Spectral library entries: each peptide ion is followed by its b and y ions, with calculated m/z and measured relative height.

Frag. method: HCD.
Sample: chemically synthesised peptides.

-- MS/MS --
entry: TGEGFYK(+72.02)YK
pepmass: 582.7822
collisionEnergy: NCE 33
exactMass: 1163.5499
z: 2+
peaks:
147.113  16 = y1
159.076  72 = b2
288.119  13 = b3
310.176  45 = y2
337.181  3 = y4++
345.140  4 = b4
410.716  1 = y5++
510.292  60 = y3
673.356  66 = y4
820.424  21 = y5
877.445  100 = y6
1006.488  28 = y7
1063.510  37 = y8

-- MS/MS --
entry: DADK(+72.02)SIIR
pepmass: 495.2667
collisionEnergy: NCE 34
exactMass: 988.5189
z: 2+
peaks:
175.119  100 = y1
187.071  22 = b2
288.203  24 = y2
302.098  6 = b3
344.721  5 = y5++
401.287  8 = y3
488.319  51 = y4
688.435  26 = y5
803.462  41 = y6

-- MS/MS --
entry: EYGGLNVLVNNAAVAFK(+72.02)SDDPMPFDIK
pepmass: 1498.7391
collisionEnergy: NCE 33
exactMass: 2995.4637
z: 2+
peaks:
147.113  11 = y1
260.197  17 = y2
619.345  98 = y5
634.283  16 = b6
733.352  28 = b7
847.438  100 = y7
962.465  18 = y8
1164.524  23 = y10
1364.640  15 = y11
1582.746  19 = y13

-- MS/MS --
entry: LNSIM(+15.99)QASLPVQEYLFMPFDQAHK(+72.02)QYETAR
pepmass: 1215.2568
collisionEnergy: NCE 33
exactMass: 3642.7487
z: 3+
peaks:
175.119  36 = y1
228.134  35 = b2
315.166  51 = b3
347.204  11 = y3
476.246  10 = y4
639.310  19 = y5
767.368  16 = y6
774.381  15 = b7
831.897  43 = y13++
897.417  13 = y14++
967.484  28 = y7
974.498  14 = b9
1104.543  33 = y8
1175.580  14 = y9
1303.639  34 = y10
1335.636  29 = y21++
1418.666  12 = y11
1662.787  100 = y13
1793.828  27 = y14
1940.896  16 = y15

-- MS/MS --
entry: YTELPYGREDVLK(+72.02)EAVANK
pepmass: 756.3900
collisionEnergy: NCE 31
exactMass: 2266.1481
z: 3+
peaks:
131.081  2 = y2++
147.113  47 = y1
261.156  13 = y2
265.118  24 = b2
332.193  22 = y3
394.161  18 = b3
416.232  6 = y7++
431.261  3 = y4
490.745  3 = b8++
502.298  18 = y5
507.245  6 = b4
631.341  4 = y6
662.314  2 = b11++
750.904  3 = y13++
824.383  4 = b7
831.457  8 = y7
832.436  9 = y14++
880.963  100 = y15++
883.436  1 = b14++
918.954  1 = b15++
937.505  13 = y16++
944.541  7 = y8
1002.026  16 = y17++
1052.550  5 = y18++
1224.553  1 = b10
1287.679  2 = y11
1443.780  1 = y12
1500.802  2 = y13
1760.918  1 = y15

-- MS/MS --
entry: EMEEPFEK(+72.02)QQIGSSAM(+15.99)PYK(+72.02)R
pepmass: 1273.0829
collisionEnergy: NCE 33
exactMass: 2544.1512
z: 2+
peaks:
175.119  35 = y1
375.235  17 = y2
390.133  13 = b3
635.351  100 = y4
940.456  25 = y7
1084.509  87 = y9
1197.593  30 = y10
1325.652  23 = y11
1453.710  21 = y12

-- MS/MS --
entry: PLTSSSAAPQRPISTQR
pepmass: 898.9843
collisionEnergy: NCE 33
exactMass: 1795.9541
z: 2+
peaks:
175.119  100 = y1
211.144  27 = b2
312.192  36 = b3
491.257  24 = y4
701.394  84 = y6
715.362  33 = b8
1096.575  33 = b11
1622.850  44 = b16

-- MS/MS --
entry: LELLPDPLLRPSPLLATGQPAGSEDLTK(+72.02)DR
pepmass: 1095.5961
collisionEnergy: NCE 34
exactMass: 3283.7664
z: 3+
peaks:
175.119  36 = y1
243.134  98 = b2
290.146  4 = y2
356.218  71 = b3
469.302  5 = b4
591.310  7 = y4
630.807  20 = y11++
704.394  23 = y5
819.421  15 = y6
922.473  11 = y17++
1035.495  7 = y8
1092.517  27 = y9
1163.554  14 = y10
1260.607  100 = y11
1302.703  59 = y24++
1344.789  14 = b12
1408.743  42 = y26++
1445.687  12 = y13
1546.734  6 = y14

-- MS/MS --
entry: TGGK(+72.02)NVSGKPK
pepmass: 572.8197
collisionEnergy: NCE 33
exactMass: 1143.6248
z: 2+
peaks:
147.113  18 = y1
159.076  4 = b2
216.098  2 = b3
244.166  6 = y2
315.166  9 = b6++
416.214  8 = b4
516.314  68 = y5
530.257  3 = b5
615.382  100 = y6

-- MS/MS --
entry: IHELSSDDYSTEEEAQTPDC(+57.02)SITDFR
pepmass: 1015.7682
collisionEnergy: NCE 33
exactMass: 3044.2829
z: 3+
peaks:
175.119  21 = y1
251.150  17 = b2
322.187  53 = y2
380.193  15 = b3
493.277  12 = b4
538.262  14 = y4
555.748  14 = y9++
897.395  19 = b8
898.409  25 = y7
1013.436  9 = y8
1060.458  11 = b9
1110.488  100 = y9
1147.490  12 = b10
1211.536  24 = y10
1339.595  13 = y11
1377.580  11 = b12